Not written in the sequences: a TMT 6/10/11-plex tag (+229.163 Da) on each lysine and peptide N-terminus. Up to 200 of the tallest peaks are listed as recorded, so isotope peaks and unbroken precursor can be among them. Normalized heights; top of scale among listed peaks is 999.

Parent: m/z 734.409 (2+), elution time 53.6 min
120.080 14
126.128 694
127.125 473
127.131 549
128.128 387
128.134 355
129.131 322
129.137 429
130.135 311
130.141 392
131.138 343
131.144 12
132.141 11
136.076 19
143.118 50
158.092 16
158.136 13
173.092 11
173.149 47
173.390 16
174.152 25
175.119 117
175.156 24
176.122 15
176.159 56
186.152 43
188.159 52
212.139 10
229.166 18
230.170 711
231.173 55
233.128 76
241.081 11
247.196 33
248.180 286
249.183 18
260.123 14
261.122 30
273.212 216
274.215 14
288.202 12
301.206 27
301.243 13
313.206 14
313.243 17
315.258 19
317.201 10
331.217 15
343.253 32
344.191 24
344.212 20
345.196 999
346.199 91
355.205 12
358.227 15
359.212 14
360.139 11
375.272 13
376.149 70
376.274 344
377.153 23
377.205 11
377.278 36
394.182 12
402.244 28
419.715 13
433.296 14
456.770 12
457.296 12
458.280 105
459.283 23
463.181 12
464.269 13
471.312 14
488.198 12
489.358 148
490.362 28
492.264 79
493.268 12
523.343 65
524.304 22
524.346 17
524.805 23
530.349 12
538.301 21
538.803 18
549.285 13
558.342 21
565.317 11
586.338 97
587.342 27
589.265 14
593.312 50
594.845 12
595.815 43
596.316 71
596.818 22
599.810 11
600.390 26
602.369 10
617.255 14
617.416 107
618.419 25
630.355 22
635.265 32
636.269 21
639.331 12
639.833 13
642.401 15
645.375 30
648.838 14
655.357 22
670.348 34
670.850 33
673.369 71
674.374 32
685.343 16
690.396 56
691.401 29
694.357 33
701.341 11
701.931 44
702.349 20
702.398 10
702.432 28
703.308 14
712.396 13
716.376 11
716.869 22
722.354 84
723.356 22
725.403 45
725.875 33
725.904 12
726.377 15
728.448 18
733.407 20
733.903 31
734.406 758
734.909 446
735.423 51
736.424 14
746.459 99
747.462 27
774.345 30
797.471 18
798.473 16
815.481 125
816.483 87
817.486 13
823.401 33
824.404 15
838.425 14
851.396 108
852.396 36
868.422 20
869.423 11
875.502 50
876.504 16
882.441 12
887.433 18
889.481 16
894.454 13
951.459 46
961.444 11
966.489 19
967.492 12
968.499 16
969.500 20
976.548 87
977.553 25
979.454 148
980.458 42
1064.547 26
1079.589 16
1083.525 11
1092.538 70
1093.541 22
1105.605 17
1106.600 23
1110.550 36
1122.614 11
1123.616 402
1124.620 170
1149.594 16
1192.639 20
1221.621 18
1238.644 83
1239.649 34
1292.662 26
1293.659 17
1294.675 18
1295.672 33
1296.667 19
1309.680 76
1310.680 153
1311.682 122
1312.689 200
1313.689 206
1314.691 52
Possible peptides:
1. DFTEEQLK, 99%
PTMs: only the fixed ones
Backbone bonds with an ion: 7 of 7
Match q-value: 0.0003
Source protein: Muscle-specific protein 20 (Mp20, P14318)
Residues: 144-151
Observed mass: 1466.803 Da
Ions assigned: immonium F 120.08; reporter 126.13; reporter 127.13; reporter 127.13; reporter 128.13; reporter 128.13; reporter 129.13; reporter 129.14; reporter 130.14; reporter 130.14; reporter 131.14; reporter 131.14; reporter M+1 132.14; intact tag 230.17; intact tag M+1 231.17; a_1 317.20; b_1 345.20; b_1 M+1 346.20; int(TEE) 360.14; y_1 376.27; y_1 M+1 377.28; a_2 464.27; int(TEEQ) 488.20; y_2 489.36; y_2 M+1 490.36; b_2 492.26; b_2 M+1 493.27; a_3 565.32; b_3 593.31; y_3-NH3 600.39; y_3 617.42; y_3 M+1 618.42; a_4 694.36; b_4 722.35; b_4 M+1 723.36; prec-H2O²⁺ 725.40; prec-H2O²⁺ M+1 725.90; y_4-H2O 728.45; prec²⁺ 734.41; prec²⁺ M+1 734.91; y_4 746.46; y_4 M+1 747.46; a_5 823.40; a_5 M+1 824.40; b_5 851.40; b_5 M+1 852.40; y_5 875.50; y_5 M+1 876.50; a_6 951.46; b_6-H2O 961.44; y_6 976.55; y_6 M+1 977.55; b_6 979.45; b_6 M+1 980.46; a_7 1064.55; b_7 1092.54; b_7 M+1 1093.54; y_7-H2O 1105.61; y_7-NH3 1106.60; y_7 1123.62; y_7 M+1 1124.62

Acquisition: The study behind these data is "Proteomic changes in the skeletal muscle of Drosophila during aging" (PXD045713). The origin of the sample is Drosophila melanogaster. Peptides were generated by digestion with trypsin. Instrument and fragmentation method: Orbitrap Fusion, HCD.